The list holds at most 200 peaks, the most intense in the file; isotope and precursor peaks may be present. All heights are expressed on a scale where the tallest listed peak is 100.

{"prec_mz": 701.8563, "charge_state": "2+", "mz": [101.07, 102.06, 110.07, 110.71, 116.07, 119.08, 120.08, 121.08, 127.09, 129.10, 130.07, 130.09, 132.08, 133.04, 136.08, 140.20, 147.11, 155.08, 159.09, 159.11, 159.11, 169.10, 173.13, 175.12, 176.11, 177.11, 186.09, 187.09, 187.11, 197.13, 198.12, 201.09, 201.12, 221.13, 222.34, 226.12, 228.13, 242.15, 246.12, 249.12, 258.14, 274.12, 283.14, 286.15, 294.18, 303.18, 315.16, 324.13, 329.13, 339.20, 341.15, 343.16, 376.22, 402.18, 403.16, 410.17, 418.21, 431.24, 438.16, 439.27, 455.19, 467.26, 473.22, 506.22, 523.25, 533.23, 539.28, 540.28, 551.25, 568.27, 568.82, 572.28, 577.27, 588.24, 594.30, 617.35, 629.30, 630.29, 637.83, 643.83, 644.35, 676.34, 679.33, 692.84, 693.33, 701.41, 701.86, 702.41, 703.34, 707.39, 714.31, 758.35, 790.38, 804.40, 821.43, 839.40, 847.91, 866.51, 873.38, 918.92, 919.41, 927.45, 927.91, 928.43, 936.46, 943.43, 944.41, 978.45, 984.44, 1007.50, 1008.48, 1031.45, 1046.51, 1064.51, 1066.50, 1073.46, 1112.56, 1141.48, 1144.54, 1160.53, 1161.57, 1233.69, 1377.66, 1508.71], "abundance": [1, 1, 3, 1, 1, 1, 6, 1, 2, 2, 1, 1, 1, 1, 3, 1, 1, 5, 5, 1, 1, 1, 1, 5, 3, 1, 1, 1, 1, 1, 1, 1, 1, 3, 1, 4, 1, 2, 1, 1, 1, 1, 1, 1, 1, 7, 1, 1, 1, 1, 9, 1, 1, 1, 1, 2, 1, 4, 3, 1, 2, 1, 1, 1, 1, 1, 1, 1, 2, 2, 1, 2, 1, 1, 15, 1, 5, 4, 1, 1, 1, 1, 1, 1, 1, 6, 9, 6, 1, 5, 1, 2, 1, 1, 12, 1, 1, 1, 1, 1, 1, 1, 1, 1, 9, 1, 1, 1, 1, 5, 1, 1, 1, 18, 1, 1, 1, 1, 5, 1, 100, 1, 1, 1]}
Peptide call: AGLPGADNLYQQR, probability 0.99
Mods: none
Chemical formula: C60H95N19O20
Intensity explained: 70%
From protein: Clathrin heavy chain (SMACR_05963, A0A8S8ZQY1)
Organism: Sordaria macrospora
Annotated peaks: 175.12 (y1+), 303.18 (y2+), 431.24 (y3+), 594.30 (y4+), 707.39 (y5+), 821.43 (y6+), 936.46 (y7+), 1007.50 (y8+), 1064.51 (y9+), 1161.57 (y10+), 637.83 (y11++), 242.15 (b3+), 339.20 (b4+), 467.26 (b6+), 286.15 (y2-NH3+), 577.27 (y4-NH3+), 804.40 (y6-NH3+), 1046.51 (y9-H2O+), 1144.54 (y10-NH3+), 572.28 (y10-H2O++), 101.07 (a2+), 439.27 (a6+), 692.84 (precursor-H2O++), 701.86 (precursor++), 127.09 (int. PG-CO), 155.08 (int. PG), 226.12 (int. PGA), 228.13 (int. NL), 341.15 (int. PGAD), 343.16 (int. DNL), 455.19 (int. PGADN), 506.22 (int. DNLY), 568.27 (int. PGADNL), 136.08 (immonium Y)

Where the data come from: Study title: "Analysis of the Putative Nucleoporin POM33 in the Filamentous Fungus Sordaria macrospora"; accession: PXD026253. organism=Sordaria macrospora. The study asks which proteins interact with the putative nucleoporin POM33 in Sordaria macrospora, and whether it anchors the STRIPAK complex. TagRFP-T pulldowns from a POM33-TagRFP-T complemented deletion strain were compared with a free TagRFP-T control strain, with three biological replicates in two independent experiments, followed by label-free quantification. Conditions of this sample: material: mycelium; medium: biomalt maize medium (BMM), liquid; time: 3 days growth; extract: anti-TagRFP-T pulldown, in-gel tryptic digest. Digestion of the proteins employed trypsin. Acquired on Q Exactive HF. Fragment m/z values are singly charged equivalents where a charge could be assigned, and as recorded otherwise.